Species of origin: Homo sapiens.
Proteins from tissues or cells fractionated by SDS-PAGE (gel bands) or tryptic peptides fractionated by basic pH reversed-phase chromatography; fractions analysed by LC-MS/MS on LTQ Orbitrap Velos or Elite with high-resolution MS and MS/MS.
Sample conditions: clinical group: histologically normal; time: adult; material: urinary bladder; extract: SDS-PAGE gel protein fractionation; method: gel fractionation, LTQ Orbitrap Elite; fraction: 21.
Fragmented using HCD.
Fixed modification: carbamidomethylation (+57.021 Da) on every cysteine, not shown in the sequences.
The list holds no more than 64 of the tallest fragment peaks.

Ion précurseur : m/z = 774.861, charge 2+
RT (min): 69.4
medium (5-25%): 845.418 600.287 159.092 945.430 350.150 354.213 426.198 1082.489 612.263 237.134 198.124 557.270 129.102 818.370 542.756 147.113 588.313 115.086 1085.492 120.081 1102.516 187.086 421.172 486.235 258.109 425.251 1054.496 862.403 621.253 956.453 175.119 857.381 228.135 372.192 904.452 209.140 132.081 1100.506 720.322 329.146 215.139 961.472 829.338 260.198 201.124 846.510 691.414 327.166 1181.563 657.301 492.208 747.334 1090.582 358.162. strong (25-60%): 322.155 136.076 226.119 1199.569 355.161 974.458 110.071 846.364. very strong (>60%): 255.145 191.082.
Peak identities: y2 +HV 255.145; y3 +V 354.213; y4 +A 425.251; y5 +Y 588.313; y8 +AGE 845.418; y9 +E 974.458; y10 +Q 1102.516; y11 +P 1199.569; y11++ 600.287; b2 +YW 350.150; y2-H2O 237.134; y9-H2O 956.453; y10-NH3 1085.492; y10-H2O++ 542.756; y11-H2O 1181.563; a2 322.155; int PQ-CO 198.124; int PQ 226.119; int QE 258.109; int QEA 329.146; int PQE 355.161; int AGEY 421.172; int PQEA 426.198; int PQEAGE 612.263; immonium H 110.071; immonium Y 136.076; immonium W 159.092
Match: YWPQEAGEYAVHV - 99%
Modifications: none; Matched intensity: 63%; Protein: Filamin-A (FLNA, P21333); Position in protein: 635-647; Species: Homo sapiens; Neutral mass: 1547.707 Da; Residues the ladder does not order: Y1-W2, A6-E8, H12-V13